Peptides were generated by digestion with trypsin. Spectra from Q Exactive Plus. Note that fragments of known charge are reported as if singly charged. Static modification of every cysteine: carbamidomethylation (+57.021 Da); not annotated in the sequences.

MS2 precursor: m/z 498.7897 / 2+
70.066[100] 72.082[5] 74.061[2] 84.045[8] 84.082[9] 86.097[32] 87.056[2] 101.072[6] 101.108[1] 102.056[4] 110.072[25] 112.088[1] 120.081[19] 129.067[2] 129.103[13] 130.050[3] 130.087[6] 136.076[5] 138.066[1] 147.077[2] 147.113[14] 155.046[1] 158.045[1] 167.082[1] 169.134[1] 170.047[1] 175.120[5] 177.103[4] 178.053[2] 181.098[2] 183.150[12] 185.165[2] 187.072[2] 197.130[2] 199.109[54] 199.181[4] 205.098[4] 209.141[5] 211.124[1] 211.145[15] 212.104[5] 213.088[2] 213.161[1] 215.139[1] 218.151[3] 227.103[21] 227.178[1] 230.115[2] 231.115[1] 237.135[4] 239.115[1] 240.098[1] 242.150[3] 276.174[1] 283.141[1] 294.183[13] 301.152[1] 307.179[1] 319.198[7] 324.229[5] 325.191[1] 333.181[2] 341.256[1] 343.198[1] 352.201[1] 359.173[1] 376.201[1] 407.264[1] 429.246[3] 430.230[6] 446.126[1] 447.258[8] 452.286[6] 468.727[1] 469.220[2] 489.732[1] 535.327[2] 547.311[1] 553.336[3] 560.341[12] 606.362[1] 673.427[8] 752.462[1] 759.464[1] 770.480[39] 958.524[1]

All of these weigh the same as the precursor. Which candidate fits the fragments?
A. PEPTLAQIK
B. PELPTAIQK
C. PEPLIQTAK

C fits best. Matched b and y ion counts: 4 for A, 4 for B and 8 for C.

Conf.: almost certain
Ions assigned: 70.07: immonium P; 199.11: a2; 770.48: y7; 86.10: immonium L/I; 227.10: b2; 211.15: internal-PL; 147.11: y1; 129.10: y1-H2O; 183.15: internal-PL-CO; 560.34: y5; 84.08: immonium K-NH3; 447.26: y4; 673.43: y6; 84.05: immonium E-H2O; 319.20: y3; 130.09: y1-NH3; 430.23: y4-NH3; 452.29: internal-PLIQ; 101.07: immonium Q; 212.10: internal-QT-H2O; 324.23: internal-PLI; 102.06: immonium E; 199.18: internal-LI-CO; 429.25: y4-H2O; 218.15: y2; 242.15: internal-IQ; 553.34: internal-PLIQT; 74.06: immonium T; 230.12: internal-QT; 752.46: y7-H2O; 343.20: internal-IQT; 101.11: immonium K; 301.15: internal-QTA; 227.18: internal-LI; 283.14: internal-QTA-H2O